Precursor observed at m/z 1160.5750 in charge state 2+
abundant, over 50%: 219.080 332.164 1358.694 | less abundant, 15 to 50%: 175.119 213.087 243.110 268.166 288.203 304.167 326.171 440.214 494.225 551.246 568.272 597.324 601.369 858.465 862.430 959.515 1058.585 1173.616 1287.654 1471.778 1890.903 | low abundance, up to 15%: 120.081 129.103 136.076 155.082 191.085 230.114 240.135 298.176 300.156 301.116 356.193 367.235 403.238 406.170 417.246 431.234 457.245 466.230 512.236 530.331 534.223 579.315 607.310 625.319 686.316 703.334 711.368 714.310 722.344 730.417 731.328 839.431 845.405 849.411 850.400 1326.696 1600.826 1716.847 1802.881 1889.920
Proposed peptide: M(ox)ALVSSDELANDVTGAEALLER
ID confidence: 99%
PTMs: oxidation on M1
Elemental formula: C96H162N26O38S
Calculated monoisotopic mass: 2319.1264 Da
Error: +3.9 ppm
Bonds covered: 17 of 21
Organism: Spodoptera frugiperda
Specificity: one end was not made by the enzyme
Order not shown by the fragments: M1-A2, S6-D7, G15-A16, L20-E21
Marked peaks: b3+ = 332.164; b2+ = 219.080; y13+ = 1358.694; y12+ = 1287.654; y10+ = 1058.585; y9+ = 959.515; y1+ = 175.119; y8+ = 858.465; y14+ = 1471.778; y11+ = 1173.616; y5+ = 601.369; b3-CH4SO+ = 268.166; y3+ = 417.246; y17+ = 1802.881; y15+ = 1600.826; y18+ = 1889.920; a2+ = 191.085; internal-TGA = 230.114; b4+ = 431.234; a4+ = 403.238; y4+ = 530.331; y6+ = 730.417; b2-CH4SO+ = 155.082; internal-AND = 301.116; b4-CH4SO+ = 367.235

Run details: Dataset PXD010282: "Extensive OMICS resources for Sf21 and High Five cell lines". Species in the dataset: Spodoptera frugiperda and Trichoplusia ni. Recorded for this sample: strain: Sf21; material: cells; extract: tryptic peptides, high pH reversed-phase prefractionated; method: MaxQuant Andromeda peak list, HCD FTMS. Peptides were generated by digestion with trypsin. Fragments with a clear isotope pattern were recalculated as singly charged ions.